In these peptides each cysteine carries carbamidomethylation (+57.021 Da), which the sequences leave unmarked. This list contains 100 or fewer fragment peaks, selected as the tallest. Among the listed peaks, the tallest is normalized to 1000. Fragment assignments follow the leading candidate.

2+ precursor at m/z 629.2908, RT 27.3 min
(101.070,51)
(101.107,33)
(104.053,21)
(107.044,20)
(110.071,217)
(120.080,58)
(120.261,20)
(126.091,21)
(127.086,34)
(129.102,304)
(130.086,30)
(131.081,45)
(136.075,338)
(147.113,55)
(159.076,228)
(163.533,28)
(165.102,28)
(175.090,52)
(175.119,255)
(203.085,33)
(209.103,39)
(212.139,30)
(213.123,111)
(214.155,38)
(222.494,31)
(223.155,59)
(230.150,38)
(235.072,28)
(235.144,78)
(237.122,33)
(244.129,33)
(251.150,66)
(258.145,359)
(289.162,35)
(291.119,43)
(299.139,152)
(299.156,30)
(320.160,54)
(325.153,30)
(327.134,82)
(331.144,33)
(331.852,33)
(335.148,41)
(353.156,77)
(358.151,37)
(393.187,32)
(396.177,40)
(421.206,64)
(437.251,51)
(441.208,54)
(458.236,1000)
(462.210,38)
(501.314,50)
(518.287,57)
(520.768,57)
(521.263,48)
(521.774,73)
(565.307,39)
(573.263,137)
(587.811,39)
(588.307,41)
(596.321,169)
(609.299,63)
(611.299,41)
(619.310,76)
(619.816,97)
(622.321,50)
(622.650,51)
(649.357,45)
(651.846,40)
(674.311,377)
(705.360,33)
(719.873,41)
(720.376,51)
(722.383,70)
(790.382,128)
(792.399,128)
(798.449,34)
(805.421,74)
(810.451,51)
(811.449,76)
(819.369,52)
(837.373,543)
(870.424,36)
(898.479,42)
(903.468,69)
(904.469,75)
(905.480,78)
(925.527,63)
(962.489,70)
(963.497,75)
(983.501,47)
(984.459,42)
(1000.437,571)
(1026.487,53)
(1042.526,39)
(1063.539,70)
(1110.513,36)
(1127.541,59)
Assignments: 131.081 is a2; 136.075 is imm Y; 159.076 is b2; 175.119 is y1; 230.150 is a3; 258.145 is b3; 299.139 is internal YY-CO; 320.160 is internal GVY; 327.134 is internal YY; 421.206 is b4; 441.208 is y4-NH3; 458.236 is y4; 573.263 is y5; 674.311 is y6; 819.369 is y7-H2O; 837.373 is y7; 1000.437 is y8
Potential peptides:
* TGVYYTDPADR, confident
Bond coverage: 7 of 10 | Neutral mass: 1256.567 Da

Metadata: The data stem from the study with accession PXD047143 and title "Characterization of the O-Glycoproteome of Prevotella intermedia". Taxonomy: Prevotella intermedia ATCC 25611 = DSM 20706. The sample: strain: ATCC 25611. The digesting enzyme was trypsin. The spectra were recorded on Orbitrap Fusion Lumos.